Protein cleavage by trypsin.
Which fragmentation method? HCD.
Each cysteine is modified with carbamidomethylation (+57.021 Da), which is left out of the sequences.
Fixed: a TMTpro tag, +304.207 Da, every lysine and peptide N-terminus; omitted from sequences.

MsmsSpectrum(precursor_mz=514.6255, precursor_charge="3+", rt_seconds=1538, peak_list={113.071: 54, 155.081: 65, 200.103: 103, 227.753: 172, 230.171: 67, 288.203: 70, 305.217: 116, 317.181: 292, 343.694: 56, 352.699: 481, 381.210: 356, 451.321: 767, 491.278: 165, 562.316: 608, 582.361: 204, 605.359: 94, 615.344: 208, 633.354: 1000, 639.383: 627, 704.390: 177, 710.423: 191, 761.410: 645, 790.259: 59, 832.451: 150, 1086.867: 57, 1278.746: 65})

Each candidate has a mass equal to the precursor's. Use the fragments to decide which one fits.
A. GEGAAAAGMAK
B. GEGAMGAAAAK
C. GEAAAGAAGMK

C. Tally of matched b and y ions: 5 for A, 2 for B and 10 for C.

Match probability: 0.99
Assignments: b4 at 633.354; y1 at 451.321; b6 at 761.410; y3 at 639.383; b3 at 562.316; b4-H2O at 615.344; y2 at 582.361; y4 at 710.423; b5 at 704.390; b2 at 491.278; b7 at 832.451; intact tag at 305.217; int(AAG) at 200.103; a4 at 605.359